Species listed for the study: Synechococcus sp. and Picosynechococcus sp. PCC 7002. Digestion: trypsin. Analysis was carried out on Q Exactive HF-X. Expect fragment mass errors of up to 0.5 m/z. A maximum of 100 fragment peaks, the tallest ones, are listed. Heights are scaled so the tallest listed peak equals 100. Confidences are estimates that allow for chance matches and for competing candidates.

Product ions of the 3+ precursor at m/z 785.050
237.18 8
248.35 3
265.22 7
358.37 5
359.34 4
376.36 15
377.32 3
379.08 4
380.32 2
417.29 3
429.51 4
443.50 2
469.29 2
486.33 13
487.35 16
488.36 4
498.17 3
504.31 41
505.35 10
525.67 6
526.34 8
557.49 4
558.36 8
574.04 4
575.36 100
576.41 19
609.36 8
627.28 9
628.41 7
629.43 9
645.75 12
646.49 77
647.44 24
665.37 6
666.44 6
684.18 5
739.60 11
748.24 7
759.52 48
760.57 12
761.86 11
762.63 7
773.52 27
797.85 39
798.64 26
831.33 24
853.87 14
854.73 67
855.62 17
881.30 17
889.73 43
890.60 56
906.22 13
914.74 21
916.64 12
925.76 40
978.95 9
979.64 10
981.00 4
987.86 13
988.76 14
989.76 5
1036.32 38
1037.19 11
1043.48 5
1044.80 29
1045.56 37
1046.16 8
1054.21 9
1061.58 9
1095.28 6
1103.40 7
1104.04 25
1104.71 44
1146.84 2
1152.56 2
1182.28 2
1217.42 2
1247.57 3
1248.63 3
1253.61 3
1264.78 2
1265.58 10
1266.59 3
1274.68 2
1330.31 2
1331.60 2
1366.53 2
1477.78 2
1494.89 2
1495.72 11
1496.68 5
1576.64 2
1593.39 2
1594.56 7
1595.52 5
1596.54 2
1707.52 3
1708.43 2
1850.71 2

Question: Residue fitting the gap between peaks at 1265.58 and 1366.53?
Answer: gap=100.95; residue=threonine (T); residue mass=101.05

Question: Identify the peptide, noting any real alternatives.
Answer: TYNFTGFTEGFTEVLAAQQTK [99%]

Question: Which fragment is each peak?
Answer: 248.35 y2, 376.36 y3, 504.31 y4, 575.36 y5, 646.49 y6, 759.52 y7, 761.86 y14^2+, 914.74 y17^2+, 265.22 b2, 379.08 b3, 526.34 b4, 627.28 b5, 831.33 b7, 1061.58 b9, 1265.58 b11, 1366.53 b12, 1495.72 b13, 1594.56 b14, 797.85 b14^2+, 854.73 b15^2+, 889.73 b16^2+, 925.76 b17^2+, 1104.04 b20^2+, 358.37 y3-H2O, 486.33 y4-H2O, 487.35 y4-NH3, 557.49 y5-H2O, 558.36 y5-NH3, 629.43 y6-NH3, 978.95 y18-H2O^2+, 1036.32 y19-H2O^2+, 666.44 b6-H2O, 1043.48 b9-H2O, 1247.57 b11-H2O, 1248.63 b11-NH3, 1477.78 b13-H2O, 739.60 b13-H2O^2+, 881.30 b16-H2O^2+, 916.64 b17-H2O^2+, 1095.28 b20-H2O^2+, 237.18 a2, 987.86 y18^2+ or y9, 1044.80 b19-H2O^2+ or y19^2+, 377.32 y3 13C, 488.36 y4-NH3 13C, 505.35 y4 13C, 576.41 y5 13C, 647.44 y6 13C, 760.57 y7 13C, 1266.59 b11 13C, 1496.68 b13 13C, 1595.52 b14 13C

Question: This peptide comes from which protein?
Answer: Glucose-1-phosphate adenylyltransferase (glgC, B1XLF1, Picosynechococcus sp.), residues 71 to 91.

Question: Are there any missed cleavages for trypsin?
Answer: Missed sites: 0.

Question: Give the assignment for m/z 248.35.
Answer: m/z 248.35 represents y2, namely the last 2 residues (TK), charge 1+.